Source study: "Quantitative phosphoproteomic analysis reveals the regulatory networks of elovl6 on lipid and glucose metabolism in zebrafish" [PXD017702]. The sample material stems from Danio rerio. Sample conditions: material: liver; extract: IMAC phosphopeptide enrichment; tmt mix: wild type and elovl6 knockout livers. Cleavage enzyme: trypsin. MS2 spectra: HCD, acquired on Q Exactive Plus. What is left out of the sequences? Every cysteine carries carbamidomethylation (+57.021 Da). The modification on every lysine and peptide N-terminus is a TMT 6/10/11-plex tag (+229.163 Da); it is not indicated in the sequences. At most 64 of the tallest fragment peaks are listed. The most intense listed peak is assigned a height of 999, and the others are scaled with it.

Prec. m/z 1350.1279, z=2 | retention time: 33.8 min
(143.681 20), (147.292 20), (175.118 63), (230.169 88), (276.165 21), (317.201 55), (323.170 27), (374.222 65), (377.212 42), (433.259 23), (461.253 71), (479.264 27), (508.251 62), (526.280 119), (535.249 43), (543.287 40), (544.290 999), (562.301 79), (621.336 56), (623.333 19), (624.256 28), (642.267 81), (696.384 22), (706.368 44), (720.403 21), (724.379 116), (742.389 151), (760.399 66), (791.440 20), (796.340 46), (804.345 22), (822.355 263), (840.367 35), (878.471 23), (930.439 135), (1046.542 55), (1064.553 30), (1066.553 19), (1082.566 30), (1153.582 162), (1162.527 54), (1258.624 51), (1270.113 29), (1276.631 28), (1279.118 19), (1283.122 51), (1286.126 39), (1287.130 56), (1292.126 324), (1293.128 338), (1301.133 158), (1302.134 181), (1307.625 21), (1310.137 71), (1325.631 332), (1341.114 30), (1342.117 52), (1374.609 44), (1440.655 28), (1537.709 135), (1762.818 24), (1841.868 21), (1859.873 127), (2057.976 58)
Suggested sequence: SGST[+79.9663]PTPPQPN[+0.9840]GDSSTSAVIMTTR, strong, 90%
Theoretical neutral mass: 2698.2360 Da
Mass error: +1.9 ppm
Explained intensity: 65%
Backbone bonds with an ion: 19 of 23
Source protein: Eukaryotic translation initiation factor 4 gamma 1-like isoform X1 (eif4g1b, A0AC58HE06)
Taxon: Danio rerio
Measured neutral mass: 2698.241 Da
Order not fixed by the main ion series: P5-T6, P8-Q9, G12-D13, S15-T16
Fragment matches:
(143.681 20) = unknown, (147.292 20) = unknown, (175.118 63) = y1, (230.169 88) = intact tag, (276.165 21) = y2, (317.201 55) = b1, (323.170 27) = internal PPQ, (374.222 65) = b2, (377.212 42) = y3, (433.259 23) = a3, (461.253 71) = b3, (479.264 27) = unknown, (508.251 62) = y4, (526.280 119) = unknown, (535.249 43) = internal PPQPN[+0.9840], (543.287 40) = unknown, (544.290 999) = b4-98, (562.301 79) = unknown, (621.336 56) = y5, (623.333 19) = unknown, (624.256 28) = b4-18, (642.267 81) = b4, (696.384 22) = unknown, (706.368 44) = unknown, (720.403 21) = y6, (724.379 116) = unknown, (742.389 151) = b6-98, (760.399 66) = unknown, (791.440 20) = y7, (796.340 46) = unknown, (804.345 22) = unknown, (822.355 263) = b6-18, (840.367 35) = b6, (878.471 23) = y8, (930.439 135) = y18^2+, (1046.542 55) = unknown, (1064.553 30) = b9-98, (1066.553 19) = y10, (1082.566 30) = unknown, (1153.582 162) = y11, (1162.527 54) = b9, (1258.624 51) = unknown, (1270.113 29) = unknown, (1276.631 28) = b11-98, (1279.118 19) = unknown, (1283.122 51) = unknown, (1286.126 39) = unknown, (1287.130 56) = unknown, (1292.126 324) = unknown, (1293.128 338) = unknown, (1301.133 158) = prec-98^2+, (1302.134 181) = unknown, (1307.625 21) = y13-18, (1310.137 71) = unknown, (1325.631 332) = y13, (1341.114 30) = prec-18^2+, (1342.117 52) = unknown, (1374.609 44) = b11, (1440.655 28) = y14, (1537.709 135) = y15, (1762.818 24) = y17, (1841.868 21) = y18-18, (1859.873 127) = y18, (2057.976 58) = y20